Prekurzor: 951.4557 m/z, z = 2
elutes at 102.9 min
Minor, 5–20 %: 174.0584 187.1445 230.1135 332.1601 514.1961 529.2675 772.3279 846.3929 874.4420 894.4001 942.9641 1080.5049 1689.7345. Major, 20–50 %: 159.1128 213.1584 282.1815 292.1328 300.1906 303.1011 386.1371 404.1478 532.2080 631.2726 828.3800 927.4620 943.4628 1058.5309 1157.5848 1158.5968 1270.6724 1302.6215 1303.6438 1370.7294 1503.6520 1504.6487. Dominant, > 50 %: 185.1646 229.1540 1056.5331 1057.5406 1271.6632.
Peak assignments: a2 185.16 | b2 213.16 | y2 229.15 | b3-H2O 282.18 | b3 300.19 | y3 332.16 | y7-H2O 828.38 | y7 846.39 | b10 1056.53 | y13 1503.65 | y13 isotope 1504.65 | y15 1689.73
Peptide candidates:
- IVSVGDDQEIHVYDCPI (moderate, 75%)
Measured neutral mass: 1900.897 Da

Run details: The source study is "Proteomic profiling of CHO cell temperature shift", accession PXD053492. Sample organism: Cricetulus griseus. Sample conditions: strain: CHO-K1 (monoclonal antibody producing); material: cells; medium: SFM-II; treatment: 37 °C (no shift). Proteins were proteolysed with trypsin. Spectra from Orbitrap Eclipse, fragmentation method HCD.